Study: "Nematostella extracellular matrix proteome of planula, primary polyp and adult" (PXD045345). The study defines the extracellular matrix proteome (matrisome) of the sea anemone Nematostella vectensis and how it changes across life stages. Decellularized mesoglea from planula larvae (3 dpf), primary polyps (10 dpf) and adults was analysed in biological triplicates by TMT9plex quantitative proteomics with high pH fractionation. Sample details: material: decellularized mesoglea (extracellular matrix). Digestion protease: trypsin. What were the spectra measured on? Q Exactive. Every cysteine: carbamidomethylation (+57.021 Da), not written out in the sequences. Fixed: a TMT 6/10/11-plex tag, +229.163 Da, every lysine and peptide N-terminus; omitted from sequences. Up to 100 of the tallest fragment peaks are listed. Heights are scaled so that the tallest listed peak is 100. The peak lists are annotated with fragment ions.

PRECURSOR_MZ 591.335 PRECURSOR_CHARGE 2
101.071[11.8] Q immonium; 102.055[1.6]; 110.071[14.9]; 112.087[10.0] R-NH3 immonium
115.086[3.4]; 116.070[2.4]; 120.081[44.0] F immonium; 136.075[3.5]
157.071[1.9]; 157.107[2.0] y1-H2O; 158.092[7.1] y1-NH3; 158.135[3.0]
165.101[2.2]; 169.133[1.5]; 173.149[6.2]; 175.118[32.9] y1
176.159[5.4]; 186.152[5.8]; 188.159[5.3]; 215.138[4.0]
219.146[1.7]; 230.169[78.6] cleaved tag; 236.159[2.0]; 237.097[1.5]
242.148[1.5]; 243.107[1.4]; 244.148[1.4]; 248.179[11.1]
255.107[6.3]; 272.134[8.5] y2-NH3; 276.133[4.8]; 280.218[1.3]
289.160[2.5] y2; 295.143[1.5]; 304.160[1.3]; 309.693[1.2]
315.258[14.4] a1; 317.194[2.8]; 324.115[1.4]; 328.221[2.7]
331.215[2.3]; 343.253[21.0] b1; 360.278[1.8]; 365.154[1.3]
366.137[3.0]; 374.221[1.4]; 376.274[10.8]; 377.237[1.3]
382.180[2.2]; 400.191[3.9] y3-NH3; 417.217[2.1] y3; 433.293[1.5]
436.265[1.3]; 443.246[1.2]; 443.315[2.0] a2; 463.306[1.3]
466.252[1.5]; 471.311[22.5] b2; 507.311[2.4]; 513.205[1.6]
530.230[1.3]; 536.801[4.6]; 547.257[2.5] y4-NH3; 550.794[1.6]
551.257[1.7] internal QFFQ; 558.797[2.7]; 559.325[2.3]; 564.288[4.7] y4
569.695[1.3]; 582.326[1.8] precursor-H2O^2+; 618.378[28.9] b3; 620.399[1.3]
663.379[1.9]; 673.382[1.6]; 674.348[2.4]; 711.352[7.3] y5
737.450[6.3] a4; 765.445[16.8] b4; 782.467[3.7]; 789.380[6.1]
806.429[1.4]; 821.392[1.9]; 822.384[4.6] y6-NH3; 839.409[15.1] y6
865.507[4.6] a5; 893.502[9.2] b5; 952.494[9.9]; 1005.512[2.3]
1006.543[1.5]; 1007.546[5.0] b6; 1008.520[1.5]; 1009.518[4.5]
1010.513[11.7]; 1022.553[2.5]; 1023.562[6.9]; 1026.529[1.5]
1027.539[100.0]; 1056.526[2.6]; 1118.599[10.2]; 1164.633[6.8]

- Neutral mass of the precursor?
  Applying (m/z − 1.00728) × 2 yields 1180.655 Da.

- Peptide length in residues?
  It contains 7 residues.

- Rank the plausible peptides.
  - LQFFQNR (99%)

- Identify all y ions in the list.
  y1, y2, y3, y4, y5 and y6.

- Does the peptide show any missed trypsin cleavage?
  None present.

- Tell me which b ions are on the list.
  b1, b2, b3, b4, b5 and b6.

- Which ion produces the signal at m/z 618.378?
  m/z 618.378 corresponds to b3, i.e. the first 3 residues (LQF), charge 1+.